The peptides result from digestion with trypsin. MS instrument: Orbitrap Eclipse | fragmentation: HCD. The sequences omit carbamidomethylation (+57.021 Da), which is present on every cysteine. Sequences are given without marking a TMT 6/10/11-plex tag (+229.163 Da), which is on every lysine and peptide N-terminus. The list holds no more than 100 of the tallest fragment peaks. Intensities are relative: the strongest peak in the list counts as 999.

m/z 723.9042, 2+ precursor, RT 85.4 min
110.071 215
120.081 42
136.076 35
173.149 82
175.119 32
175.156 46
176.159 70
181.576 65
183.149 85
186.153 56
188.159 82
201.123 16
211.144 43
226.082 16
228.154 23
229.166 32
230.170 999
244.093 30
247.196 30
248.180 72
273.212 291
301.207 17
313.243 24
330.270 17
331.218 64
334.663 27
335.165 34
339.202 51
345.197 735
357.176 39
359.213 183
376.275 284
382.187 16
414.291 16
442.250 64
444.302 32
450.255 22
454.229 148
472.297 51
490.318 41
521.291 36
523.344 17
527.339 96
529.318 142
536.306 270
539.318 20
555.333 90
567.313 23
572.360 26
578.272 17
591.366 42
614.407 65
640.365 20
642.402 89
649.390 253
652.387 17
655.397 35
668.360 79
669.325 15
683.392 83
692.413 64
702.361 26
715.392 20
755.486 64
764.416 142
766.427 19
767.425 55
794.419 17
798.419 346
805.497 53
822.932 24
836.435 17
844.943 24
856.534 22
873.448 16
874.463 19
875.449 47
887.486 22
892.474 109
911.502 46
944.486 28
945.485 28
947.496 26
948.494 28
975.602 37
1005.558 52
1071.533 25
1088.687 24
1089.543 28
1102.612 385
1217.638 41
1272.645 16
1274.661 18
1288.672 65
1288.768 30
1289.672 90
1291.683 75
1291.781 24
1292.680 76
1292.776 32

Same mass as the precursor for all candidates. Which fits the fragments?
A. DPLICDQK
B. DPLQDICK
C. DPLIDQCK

Option B, DPLQDICK. The number of matched b and y ions is 8 for A, 14 for B and 10 for C.

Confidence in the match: almost certain
Ions assigned:
mz,ion
376.275,y1
536.306,y2
649.390,y3
764.416,y4
892.474,y5
1005.558,y6
1102.612,y7
345.197,b1
442.250,b2
555.333,b3
683.392,b4
798.419,b5
911.502,b6
1071.533,b7
874.463,y5-H2O
875.449,y5-NH3
527.339,a3
655.397,a4
715.392,precursor-NH3^2
339.202,internal PLQ
357.176,internal LQD
454.229,internal PLQD
567.313,internal PLQDI
230.170,cleaved tag